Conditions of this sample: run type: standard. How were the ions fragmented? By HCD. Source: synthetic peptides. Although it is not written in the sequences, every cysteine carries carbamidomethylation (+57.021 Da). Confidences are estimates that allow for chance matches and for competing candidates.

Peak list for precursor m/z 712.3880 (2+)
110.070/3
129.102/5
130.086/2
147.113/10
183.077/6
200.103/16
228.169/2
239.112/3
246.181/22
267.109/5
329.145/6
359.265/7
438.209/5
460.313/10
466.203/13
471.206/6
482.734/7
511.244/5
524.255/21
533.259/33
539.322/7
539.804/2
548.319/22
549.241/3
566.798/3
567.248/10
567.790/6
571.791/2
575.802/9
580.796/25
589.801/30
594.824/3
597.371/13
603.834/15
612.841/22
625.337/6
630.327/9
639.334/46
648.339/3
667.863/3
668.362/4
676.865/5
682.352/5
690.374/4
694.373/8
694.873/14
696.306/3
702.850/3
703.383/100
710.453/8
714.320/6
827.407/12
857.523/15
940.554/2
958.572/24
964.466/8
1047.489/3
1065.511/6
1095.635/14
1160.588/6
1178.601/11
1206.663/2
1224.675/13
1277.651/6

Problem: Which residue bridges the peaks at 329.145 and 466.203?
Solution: Peak-to-peak difference 137.058; matches histidine (H), residue mass 137.059.

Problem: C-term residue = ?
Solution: Lysine (K)

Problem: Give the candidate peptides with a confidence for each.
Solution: AQEHTFIHTIVK
Match probability: 0.99
Alternatives: n/a

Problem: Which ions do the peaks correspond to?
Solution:
* 110.070 = immonium H
* 129.102 = y1-H2O
* 130.086 = y1-NH3
* 147.113 = y1
* 183.077 = b2-NH3
* 200.103 = b2
* 228.169 = y2-H2O
* 239.112 = internal-HT
* 246.181 = y2
* 267.109 = internal-EH
* 329.145 = b3
* 359.265 = y3
* 438.209 = a4
* 460.313 = y4
* 466.203 = b4
* 482.734 = b8²⁺
* 524.255 = b9-H2O²⁺
* 533.259 = b9²⁺
* 539.804 = y9-NH3²⁺
* 548.319 = y9²⁺
* 549.241 = b5-H2O
* 567.248 = b5
* 580.796 = b10-H2O²⁺
* 589.801 = b10²⁺
* 597.371 = y5
* 603.834 = y10-H2O²⁺
* 612.841 = y10²⁺
* 630.327 = b11-H2O²⁺
* 639.334 = b11²⁺
* 667.863 = y11-H2O²⁺
* 668.362 = y11-NH3²⁺
* 676.865 = y11²⁺
* 696.306 = b6-H2O
* 703.383 = prec-H2O²⁺
* 710.453 = y6
* 714.320 = b6
* 827.407 = b7
* 857.523 = y7
* 940.554 = y8-H2O
* 958.572 = y8
* 964.466 = b8
* 1065.511 = b9
* 1095.635 = y9
* 1160.588 = b10-H2O
* 1178.601 = b10
* 1206.663 = y10-H2O
* 1224.675 = y10
* 1277.651 = b11

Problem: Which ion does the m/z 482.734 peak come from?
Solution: Peak m/z 482.734 -> b8²⁺: the first 8 residues (AQEHTFIH), charge 2+.

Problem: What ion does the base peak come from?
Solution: m/z 703.383 corresponds to prec-H2O²⁺, i.e. the whole peptide after loss of water.

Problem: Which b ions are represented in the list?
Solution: b2, b3, b4, b5, b6, b7, b8, b9, b10 and b11.